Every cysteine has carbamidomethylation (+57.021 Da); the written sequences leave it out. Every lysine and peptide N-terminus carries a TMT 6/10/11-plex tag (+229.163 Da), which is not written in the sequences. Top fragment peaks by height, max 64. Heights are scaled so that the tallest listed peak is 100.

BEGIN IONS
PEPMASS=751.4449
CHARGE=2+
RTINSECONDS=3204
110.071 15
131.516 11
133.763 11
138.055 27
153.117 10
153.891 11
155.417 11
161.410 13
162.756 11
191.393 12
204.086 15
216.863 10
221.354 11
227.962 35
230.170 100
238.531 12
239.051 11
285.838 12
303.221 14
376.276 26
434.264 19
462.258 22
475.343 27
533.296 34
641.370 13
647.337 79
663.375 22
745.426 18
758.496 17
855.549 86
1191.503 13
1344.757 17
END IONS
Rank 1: TMANPPSVVK
Confidence: high, 99%
Mods: only the fixed ones | Formula: C61[13C]8H118N14[15N]2O18S | Intensity explained: 57% | Bonds covered: 6 of 9 | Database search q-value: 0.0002 | Protein's organism: Drosophila melanogaster | Precursor neutral mass: 1500.875 Da
Peak annotations: 376.276 (y1 +K), 475.343 (y2 +V), 758.496 (y5 +PSV), 855.549 (y6 +P), 462.258 (b2 +TM), 533.296 (b3 +A), 647.337 (b4 +N), 303.221 (a1), 434.264 (a2), 230.170 (whole tag)

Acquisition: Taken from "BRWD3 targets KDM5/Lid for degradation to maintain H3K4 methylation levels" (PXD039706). The sample comes from Drosophila melanogaster. Sample details: material: embryos; time: 18-24 h after egg laying; extract: anti-HA immunoprecipitation; mixed conditions: BRWD3-HA IP and Oregon-R control IP, 3 replicates each. Digest: trypsin. The fragmentation method was HCD, and the measurements were made on Orbitrap Fusion.